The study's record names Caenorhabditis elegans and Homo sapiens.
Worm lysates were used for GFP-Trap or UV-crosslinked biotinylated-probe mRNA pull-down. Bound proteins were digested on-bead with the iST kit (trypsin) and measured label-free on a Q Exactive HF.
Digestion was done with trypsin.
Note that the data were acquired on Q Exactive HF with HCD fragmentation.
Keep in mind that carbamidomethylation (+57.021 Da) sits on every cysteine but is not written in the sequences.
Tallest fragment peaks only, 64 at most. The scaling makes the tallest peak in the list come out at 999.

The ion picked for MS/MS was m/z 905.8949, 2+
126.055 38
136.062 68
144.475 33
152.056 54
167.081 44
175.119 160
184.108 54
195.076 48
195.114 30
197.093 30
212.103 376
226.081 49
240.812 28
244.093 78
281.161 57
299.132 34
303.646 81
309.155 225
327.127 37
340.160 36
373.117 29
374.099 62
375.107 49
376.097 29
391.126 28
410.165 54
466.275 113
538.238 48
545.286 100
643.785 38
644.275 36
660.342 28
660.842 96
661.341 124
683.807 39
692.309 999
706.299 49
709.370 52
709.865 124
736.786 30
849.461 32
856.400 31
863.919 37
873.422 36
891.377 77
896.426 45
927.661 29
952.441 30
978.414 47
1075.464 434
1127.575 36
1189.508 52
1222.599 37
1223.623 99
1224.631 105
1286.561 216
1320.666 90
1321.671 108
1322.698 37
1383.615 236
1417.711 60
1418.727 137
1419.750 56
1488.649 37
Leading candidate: ESPNPPNPSGQ(+0.98)CPICR
Reliability: 95%
PTMs: deamidation on Q11
Chemical formula: C73H115N23O27S2
Bonds covered: 8 of 15
Taxon: Homo sapiens
Ions assigned:
126.055 38 unassigned
136.062 68 unassigned
144.475 33 unassigned
152.056 54 unassigned
167.081 44 unassigned
175.119 160 y1
184.108 54 int PN-CO
195.076 48 unassigned
195.114 30 int PP
197.093 30 unassigned
212.103 376 int PN
226.081 49 unassigned
240.812 28 unassigned
244.093 78 unassigned
281.161 57 unassigned
299.132 34 unassigned
303.646 81 unassigned
309.155 225 int PNP
327.127 37 unassigned
340.160 36 unassigned
373.117 29 unassigned
374.099 62 unassigned
375.107 49 unassigned
376.097 29 unassigned
391.126 28 unassigned
410.165 54 b4-H2O
466.275 113 unassigned
538.238 48 y9^2+
545.286 100 y4
643.785 38 y11^2+
644.275 36 unassigned
660.342 28 unassigned
660.842 96 unassigned
661.341 124 unassigned
683.807 39 unassigned
692.309 999 y12^2+
706.299 49 unassigned
709.370 52 unassigned
709.865 124 unassigned
736.786 30 unassigned
849.461 32 unassigned
856.400 31 unassigned
863.919 37 unassigned
873.422 36 unassigned
891.377 77 y7
896.426 45 unassigned
927.661 29 unassigned
952.441 30 unassigned
978.414 47 y8
1075.464 434 y9
1127.575 36 unassigned
1189.508 52 y10
1222.599 37 unassigned
1223.623 99 unassigned
1224.631 105 unassigned
1286.561 216 y11
1320.666 90 unassigned
1321.671 108 unassigned
1322.698 37 unassigned
1383.615 236 y12
1417.711 60 unassigned
1418.727 137 unassigned
1419.750 56 unassigned
1488.649 37 unassigned